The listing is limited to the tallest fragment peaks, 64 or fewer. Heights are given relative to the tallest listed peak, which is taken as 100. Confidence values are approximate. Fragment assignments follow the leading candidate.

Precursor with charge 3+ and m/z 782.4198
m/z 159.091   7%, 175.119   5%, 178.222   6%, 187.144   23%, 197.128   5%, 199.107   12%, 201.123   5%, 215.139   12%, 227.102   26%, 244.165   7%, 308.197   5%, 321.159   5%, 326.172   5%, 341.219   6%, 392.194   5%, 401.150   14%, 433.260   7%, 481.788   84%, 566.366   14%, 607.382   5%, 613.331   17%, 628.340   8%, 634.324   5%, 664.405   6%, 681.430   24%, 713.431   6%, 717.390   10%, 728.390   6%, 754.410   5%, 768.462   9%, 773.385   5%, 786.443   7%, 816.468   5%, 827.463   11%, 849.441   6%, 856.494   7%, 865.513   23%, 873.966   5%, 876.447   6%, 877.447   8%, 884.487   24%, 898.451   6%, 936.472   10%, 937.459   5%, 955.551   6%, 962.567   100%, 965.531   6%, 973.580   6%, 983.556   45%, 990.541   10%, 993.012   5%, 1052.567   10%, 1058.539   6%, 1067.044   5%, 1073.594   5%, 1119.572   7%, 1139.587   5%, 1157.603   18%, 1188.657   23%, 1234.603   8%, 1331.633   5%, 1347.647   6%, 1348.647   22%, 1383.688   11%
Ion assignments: y7 = 681.430, y7^2 = 341.219, y8 +S = 768.462, y9 +P = 865.513, y9^2 = 433.260, y10 +P = 962.567, y10^2 = 481.788, y12 +PE = 1188.657, b2 +VP = 197.128, b6 = 607.382, b7 +G = 664.405, b8 +Y = 827.463, b9 +G = 884.487, b10 +V = 983.556, b11 +C(pam) = 1157.603, b13 +PE = 1383.688, y11-18 = 1073.594, b11-18 = 1139.587, a9 = 856.494, int(PE-28) = 199.107, int(LS) = 201.123, int(PE) = 227.102, int(PPL) = 308.197, int(C(pam)PE) = 401.150
Matches:
* VPPLSLGYGVC(pam)PEPPSPGPALVK (0.90)
PTMs: propionamide on C11; Precursor mass error: -5.3 ppm; Share of listed intensity explained: 61%; Bond coverage: 11 of 22; From protein: Killer cell lectin-like receptor subfamily G member 2 (KLRG2, A4D1S0); Residues: 80-102; Organism: Homo sapiens; Observed mass: 2344.238 Da; Order not shown by the fragments: V1-P2, P3-L6, P12-E13, P17-K23

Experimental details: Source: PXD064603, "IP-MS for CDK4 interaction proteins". Organism of origin: Homo sapiens. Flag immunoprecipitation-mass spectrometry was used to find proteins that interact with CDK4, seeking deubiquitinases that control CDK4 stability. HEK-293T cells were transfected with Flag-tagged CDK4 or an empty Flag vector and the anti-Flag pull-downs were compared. Conditions of this sample: strain: HEK-293T; material: cells; genotype: Flag empty vector; treatment: anti-Flag immunoprecipitation; time: 48 h after transfection; extract: Flag M2-agarose pull-down, SDS-PAGE. Peptides were produced with trypsin as the protease. The instrument in this experiment was Orbitrap Fusion Lumos; ions were fragmented by HCD.